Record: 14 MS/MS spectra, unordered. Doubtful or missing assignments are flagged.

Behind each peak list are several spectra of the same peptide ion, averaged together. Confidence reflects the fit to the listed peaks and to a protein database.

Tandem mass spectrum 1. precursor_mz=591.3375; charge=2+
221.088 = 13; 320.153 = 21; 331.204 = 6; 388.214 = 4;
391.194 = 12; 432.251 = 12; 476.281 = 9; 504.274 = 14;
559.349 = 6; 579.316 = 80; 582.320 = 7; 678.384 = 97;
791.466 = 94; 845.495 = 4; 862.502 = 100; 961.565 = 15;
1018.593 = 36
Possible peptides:
  YGVALVFTGVR, probability 99%
Mods: none
Share of listed intensity explained: 97%
Order not shown by the fragments: G9-R11
Assigned peaks: y3 (331.20), y4 (432.25), y5 (579.32), y6 (678.38), y7 (791.47), y8 (862.50), y9 (961.57), y10 (1018.59), b2 (221.09), b3 (320.15), b4 (391.19), b5 (504.27), a5 (476.28), prec-H2O++ (582.32)

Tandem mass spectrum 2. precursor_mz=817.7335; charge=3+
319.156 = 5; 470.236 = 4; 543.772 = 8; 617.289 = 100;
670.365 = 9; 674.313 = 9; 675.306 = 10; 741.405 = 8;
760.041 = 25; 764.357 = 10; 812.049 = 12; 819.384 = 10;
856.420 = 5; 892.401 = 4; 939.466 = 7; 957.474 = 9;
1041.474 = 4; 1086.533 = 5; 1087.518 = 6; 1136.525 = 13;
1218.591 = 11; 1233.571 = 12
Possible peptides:
  VTLQDLADTFNPPFQSC[+57.0215]VVDGK, probability 90%
Mods: carbamidomethylation on C17
Share of listed intensity explained: 80%
Order not shown by the fragments: V1-L6, P13-F14, S16-V19, D20-K22
Assigned peaks: y3 (319.16), y7 (764.36), y8 (892.40), y10 (1136.53), y11 (1233.57), y11++ (617.29), y12++ (674.31), b6 (670.37), b7 (741.41), b8 (856.42), b9 (957.47), b11 (1218.59), b9-H2O (939.47), b10-H2O (1086.53), b10-NH3 (1087.52), prec-NH3+++ (812.05), int. PPFQ (470.24)

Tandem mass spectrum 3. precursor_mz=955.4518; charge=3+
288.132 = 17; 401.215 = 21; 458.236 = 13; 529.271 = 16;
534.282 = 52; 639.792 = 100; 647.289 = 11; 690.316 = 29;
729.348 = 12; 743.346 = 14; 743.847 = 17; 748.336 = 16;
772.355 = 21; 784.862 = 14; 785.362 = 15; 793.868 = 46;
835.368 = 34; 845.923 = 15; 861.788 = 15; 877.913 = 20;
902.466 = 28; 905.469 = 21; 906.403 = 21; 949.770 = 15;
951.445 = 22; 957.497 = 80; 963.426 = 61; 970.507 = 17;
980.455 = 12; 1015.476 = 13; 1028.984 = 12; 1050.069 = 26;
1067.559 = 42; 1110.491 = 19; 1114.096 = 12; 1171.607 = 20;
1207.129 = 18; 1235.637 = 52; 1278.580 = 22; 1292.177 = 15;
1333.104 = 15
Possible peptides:
  VTMDDFVNALHEITPAFGASTDDLER, probability 90%
Mods: none
Share of listed intensity explained: 48%
Order not shown by the fragments: V1-V7, N8-I13, P15-A16, D22-R26
Assigned peaks: y5 (647.29), y6 (748.34), y7 (835.37), y8 (906.40), y9 (963.43), y10 (1110.49), y12 (1278.58), y12++ (639.79), y13++ (690.32), y19++ (1028.98), b13++ (743.35), b14++ (793.87), b16++ (877.91), b17++ (951.45), b19++ (1015.48), b14-H2O++ (784.86), b14-NH3++ (785.36), prec-NH3+++ (949.77), b13++ isotope (743.85)

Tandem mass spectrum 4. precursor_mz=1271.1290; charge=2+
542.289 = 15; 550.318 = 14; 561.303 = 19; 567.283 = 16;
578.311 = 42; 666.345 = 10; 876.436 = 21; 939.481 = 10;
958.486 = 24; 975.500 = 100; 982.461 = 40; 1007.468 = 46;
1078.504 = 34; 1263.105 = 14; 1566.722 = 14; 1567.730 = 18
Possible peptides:
  VTITYPSNVPEYVAPEDVYGTAR, probability 90%
Mods: none
Share of listed intensity explained: 81%
Order not shown by the fragments: V1-Y5, P6-N8, P10-V13, P15-D17, Y19-R23
Assigned peaks: y5 (567.28), y6 (666.35), y9 (1007.47), y10 (1078.50), y14 (1566.72), y18++ (982.46), b5 (578.31), b8 (876.44), b9 (975.50), a5 (550.32), y14 isotope (1567.73)

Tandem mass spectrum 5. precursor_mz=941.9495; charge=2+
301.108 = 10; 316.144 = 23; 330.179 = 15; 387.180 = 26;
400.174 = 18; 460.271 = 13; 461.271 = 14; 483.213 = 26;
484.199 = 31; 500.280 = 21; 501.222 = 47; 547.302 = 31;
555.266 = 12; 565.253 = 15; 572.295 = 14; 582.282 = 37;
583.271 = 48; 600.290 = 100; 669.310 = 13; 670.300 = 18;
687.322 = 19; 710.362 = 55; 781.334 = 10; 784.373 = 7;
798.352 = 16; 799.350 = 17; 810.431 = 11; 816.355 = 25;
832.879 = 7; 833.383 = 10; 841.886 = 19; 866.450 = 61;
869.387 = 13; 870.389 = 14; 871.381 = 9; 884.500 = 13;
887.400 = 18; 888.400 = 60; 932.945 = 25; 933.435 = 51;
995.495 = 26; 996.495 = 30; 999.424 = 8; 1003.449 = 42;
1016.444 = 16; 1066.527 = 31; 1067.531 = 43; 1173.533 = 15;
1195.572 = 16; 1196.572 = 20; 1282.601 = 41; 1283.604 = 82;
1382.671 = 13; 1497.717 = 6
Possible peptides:
  TVDAN[+0.9840]VSEAEGVYSALEK, probability 99%
Mods: deamidation on N5
Share of listed intensity explained: 43%
Order not shown by the fragments: T1-V2, N5-V6, G11-V12, A15-K18
Assigned peaks: y4 (460.27), y5 (547.30), y6 (710.36), y8 (866.45), y9 (995.50), y10 (1066.53), y11 (1195.57), y12 (1282.60), y15++ (784.37), y16++ (841.89), b3 (316.14), b4 (387.18), y16-H2O++ (832.88), b5-H2O (484.20), b6-H2O (583.27), b7-H2O (670.30), b10-H2O (999.42), prec-H2O++ (932.95), prec-NH3++ (933.44), y16-H2O++ isotope (833.38), y9 isotope (996.50), y11 isotope (1196.57)

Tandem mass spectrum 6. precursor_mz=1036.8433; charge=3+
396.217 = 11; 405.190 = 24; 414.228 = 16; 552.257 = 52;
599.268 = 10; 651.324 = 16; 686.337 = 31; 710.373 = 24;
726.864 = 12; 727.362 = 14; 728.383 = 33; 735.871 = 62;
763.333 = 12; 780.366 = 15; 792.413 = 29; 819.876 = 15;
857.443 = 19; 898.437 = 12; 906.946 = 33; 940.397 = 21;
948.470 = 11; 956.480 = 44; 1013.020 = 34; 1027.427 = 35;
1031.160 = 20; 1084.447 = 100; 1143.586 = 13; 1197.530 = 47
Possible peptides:
  VAAATGGTVQTSVNNVINDVLGSC[+57.0215]EVFEEK, probability 90%
Mods: carbamidomethylation on C24
Share of listed intensity explained: 61%
Order not shown by the fragments: V1-T5, G6-V9, Q10-V13, N14-V16, N18-V20, E28-K30
Assigned peaks: y3 (405.19), y4 (552.26), y5 (651.32), y6 (780.37), y7 (940.40), y8 (1027.43), y9 (1084.45), y10 (1197.53), y10++ (599.27), y13++ (763.33), y14++ (819.88), b5 (414.23), b9 (728.38), b13 (1143.59), b5-H2O (396.22), b9-H2O (710.37), prec-NH3+++ (1031.16)

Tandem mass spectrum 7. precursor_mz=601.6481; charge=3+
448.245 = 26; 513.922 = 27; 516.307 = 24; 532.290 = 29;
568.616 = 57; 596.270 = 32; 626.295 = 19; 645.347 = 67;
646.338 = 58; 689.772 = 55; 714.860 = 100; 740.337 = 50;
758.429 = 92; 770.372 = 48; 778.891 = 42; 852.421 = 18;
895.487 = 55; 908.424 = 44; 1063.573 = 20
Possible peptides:
  VFQHNNPAHLEEVLR, probability 99%
Mods: none
Share of listed intensity explained: 87%
Order not shown by the fragments: P7-A8, E12-R15
Assigned peaks: y4 (516.31), y5 (645.35), y6 (758.43), y7 (895.49), y7++ (448.25), y9 (1063.57), y9++ (532.29), y11++ (646.34), y12++ (714.86), y13++ (778.89), y14++ (852.42), y14+++ (568.62), b5 (626.30), b6 (740.34), b8 (908.42), y13-NH3++ (770.37)

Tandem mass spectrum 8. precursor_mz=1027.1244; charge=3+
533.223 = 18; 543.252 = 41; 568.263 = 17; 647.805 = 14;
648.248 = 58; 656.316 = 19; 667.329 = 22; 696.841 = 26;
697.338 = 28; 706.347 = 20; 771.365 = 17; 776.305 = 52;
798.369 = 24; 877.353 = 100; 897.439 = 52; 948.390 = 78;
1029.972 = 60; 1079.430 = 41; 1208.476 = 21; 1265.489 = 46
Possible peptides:
  VMPNTPSAVGQAASVMC[+57.0215]LGEMATQDDENR, probability 90%
Mods: carbamidomethylation on C17
Share of listed intensity explained: 73%
Order not shown by the fragments: V1-T5, P6-A8, G10-L18, D26-R29
Assigned peaks: y4 (533.22), y5 (648.25), y6 (776.31), y7 (877.35), y8 (948.39), y9 (1079.43), y10 (1208.48), y11 (1265.49), b5 (543.25), b8 (798.37), b9 (897.44), int. PNTPSA (568.26)

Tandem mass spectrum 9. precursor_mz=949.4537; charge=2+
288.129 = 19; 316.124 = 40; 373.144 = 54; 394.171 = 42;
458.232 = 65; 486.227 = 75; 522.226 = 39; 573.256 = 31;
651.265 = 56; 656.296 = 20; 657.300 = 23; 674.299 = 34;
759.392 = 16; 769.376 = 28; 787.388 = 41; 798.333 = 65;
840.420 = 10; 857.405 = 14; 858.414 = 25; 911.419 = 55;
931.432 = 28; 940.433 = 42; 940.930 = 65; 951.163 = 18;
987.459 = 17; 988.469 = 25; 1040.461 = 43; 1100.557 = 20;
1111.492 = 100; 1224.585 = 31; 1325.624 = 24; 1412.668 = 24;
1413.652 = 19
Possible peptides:
  WEGISTLAELFEQSC[+57.0215]K, probability 99%
Mods: carbamidomethylation on C15
Share of listed intensity explained: 91%
Order not shown by the fragments: W1-E2, S14-K16
Assigned peaks: y3 (394.17), y4 (522.23), y5 (651.27), y6 (798.33), y7 (911.42), y8 (1040.46), y9 (1111.49), y10 (1224.59), y11 (1325.62), y12 (1412.67), b2 (316.12), b3 (373.14), b4 (486.23), b5 (573.26), b6 (674.30), b7 (787.39), b8 (858.41), b9 (987.46), b10 (1100.56), b6-H2O (656.30), b7-H2O (769.38), b8-H2O (840.42), a2 (288.13), a4 (458.23), a7 (759.39), prec-H2O++ (940.43), prec-NH3++ (940.93), y12 isotope (1413.65)

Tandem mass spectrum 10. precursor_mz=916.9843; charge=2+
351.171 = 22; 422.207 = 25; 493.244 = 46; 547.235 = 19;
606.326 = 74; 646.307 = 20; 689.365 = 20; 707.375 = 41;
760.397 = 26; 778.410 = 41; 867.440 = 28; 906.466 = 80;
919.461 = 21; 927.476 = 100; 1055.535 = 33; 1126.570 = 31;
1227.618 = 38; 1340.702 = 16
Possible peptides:
  VHNAALTAQPALVQDER, probability 99%
Mods: none
Share of listed intensity explained: 97%
Order not shown by the fragments: H2-N3, P10-L12, Q14-R17
Assigned peaks: y4 (547.24), y5 (646.31), y8 (927.48), y9 (1055.54), y10 (1126.57), y11 (1227.62), y12 (1340.70), y16++ (867.44), b3 (351.17), b4 (422.21), b5 (493.24), b6 (606.33), b7 (707.38), b8 (778.41), b9 (906.47), b7-H2O (689.37), b8-H2O (760.40)

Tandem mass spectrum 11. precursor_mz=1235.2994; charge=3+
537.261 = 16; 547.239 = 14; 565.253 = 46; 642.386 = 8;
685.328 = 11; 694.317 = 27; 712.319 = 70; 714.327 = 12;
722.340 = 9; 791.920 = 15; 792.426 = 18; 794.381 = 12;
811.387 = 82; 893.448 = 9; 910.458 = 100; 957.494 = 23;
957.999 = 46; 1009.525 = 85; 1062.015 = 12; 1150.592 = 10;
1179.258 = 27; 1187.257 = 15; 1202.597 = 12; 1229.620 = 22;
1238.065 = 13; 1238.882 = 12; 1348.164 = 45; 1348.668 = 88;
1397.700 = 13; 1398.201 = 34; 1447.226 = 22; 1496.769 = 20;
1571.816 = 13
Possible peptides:
  VASSGYFVVVPDLFHGDPYAPENVEKPFPVWIK, probability 90%
Mods: none
Share of listed intensity explained: 83%
Order not shown by the fragments: V1-Y6, P11-D17, P18-A20, P21-F28, P29-K33
Assigned peaks: y5 (642.39), y13++ (791.92), y16++ (957.49), y23++ (1348.16), y24++ (1397.70), y25++ (1447.23), y26++ (1496.77), b6 (565.25), b7 (712.32), b8 (811.39), b9 (910.46), b10 (1009.53), b6-H2O (547.24), b7-H2O (694.32), a6 (537.26), prec-NH3+++ (1229.62), y13++ isotope (792.43), y16++ isotope (958.00), y23++ isotope (1348.67), y24++ isotope (1398.20)

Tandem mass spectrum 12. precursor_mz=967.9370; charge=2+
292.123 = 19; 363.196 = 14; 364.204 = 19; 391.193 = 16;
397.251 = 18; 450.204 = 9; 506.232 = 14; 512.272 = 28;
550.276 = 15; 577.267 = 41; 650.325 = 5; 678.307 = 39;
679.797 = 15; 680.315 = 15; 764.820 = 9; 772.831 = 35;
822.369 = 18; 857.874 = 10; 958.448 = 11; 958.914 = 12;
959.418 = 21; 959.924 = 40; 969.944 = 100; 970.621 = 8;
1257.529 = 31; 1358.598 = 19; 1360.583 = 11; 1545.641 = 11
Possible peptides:
  YGAVWTGDNSADWDHLK, probability 90%
Mods: none
Share of listed intensity explained: 63%
Order not shown by the fragments: Y1-G2, G7-W13, H15-K17
Assigned peaks: y3 (397.25), y4 (512.27), y11 (1257.53), y12 (1358.60), y12++ (679.80), y13++ (772.83), y14++ (822.37), y15++ (857.87), b3 (292.12), b4 (391.19), b5 (577.27), b6 (678.31), a4 (363.20), a6 (650.33), prec-H2O++ (958.91), prec-NH3++ (959.42), prec-NH3++ isotope (959.92)

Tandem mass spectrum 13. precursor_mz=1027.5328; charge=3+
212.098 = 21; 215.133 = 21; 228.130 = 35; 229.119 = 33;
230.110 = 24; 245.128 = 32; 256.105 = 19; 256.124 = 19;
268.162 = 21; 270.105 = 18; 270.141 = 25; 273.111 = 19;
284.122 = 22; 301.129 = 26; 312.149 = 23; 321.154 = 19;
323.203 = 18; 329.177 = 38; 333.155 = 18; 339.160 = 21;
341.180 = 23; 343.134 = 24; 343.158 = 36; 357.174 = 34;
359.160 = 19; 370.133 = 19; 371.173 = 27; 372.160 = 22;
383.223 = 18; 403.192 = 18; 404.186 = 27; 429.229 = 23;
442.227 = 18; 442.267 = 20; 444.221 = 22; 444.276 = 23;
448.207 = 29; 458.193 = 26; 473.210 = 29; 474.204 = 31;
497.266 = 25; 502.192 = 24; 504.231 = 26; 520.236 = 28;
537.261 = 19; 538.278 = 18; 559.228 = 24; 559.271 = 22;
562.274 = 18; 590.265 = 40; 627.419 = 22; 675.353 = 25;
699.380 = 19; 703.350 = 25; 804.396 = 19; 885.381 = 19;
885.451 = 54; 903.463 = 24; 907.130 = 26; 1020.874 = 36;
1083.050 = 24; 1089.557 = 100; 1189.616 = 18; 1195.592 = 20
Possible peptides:
  WGGAFALTVPGPVDAWVTALSDHGGVLSATK, probability 60%
Assigned peaks: y22++ (1089.56), y24++ (1189.62), b3 (301.13), b4 (372.16), b6 (590.27), b7 (703.35), b8 (804.40), b9 (903.46), b9-H2O (885.45), a6 (562.27), a7 (675.35), int. PVD (312.15), int. GGAF (333.16), int. PGPVDA (537.26)

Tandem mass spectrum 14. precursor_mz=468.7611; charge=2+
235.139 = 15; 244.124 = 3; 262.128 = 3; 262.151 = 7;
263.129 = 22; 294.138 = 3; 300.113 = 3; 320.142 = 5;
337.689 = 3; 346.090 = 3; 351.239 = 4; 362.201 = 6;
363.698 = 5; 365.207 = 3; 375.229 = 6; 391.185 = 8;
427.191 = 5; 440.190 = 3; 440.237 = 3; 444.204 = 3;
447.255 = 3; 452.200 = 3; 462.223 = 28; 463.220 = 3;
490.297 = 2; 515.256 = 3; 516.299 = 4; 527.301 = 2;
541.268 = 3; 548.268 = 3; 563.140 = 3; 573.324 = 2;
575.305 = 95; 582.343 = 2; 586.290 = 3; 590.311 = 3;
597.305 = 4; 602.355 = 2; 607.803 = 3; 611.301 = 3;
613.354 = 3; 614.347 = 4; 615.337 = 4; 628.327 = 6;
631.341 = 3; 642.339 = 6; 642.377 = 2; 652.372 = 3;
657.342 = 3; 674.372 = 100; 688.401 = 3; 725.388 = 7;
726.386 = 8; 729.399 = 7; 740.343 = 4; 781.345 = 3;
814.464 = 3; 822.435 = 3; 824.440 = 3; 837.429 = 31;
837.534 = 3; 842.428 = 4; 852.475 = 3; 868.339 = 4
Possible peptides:
  VYVIAESR, probability 99%
Mods: none
Share of listed intensity explained: 63%
Order not shown by the fragments: E6-R8
Assigned peaks: y3 (391.19), y4 (462.22), y5 (575.31), y6 (674.37), y6++ (337.69), y7 (837.43), b3 (362.20), b6-H2O (657.34), a2 (235.14), int. YV (263.13), int. YVIA (447.26), y4 isotope (463.22)

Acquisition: Organism: Zea mays. Ion dissociation was performed by CID.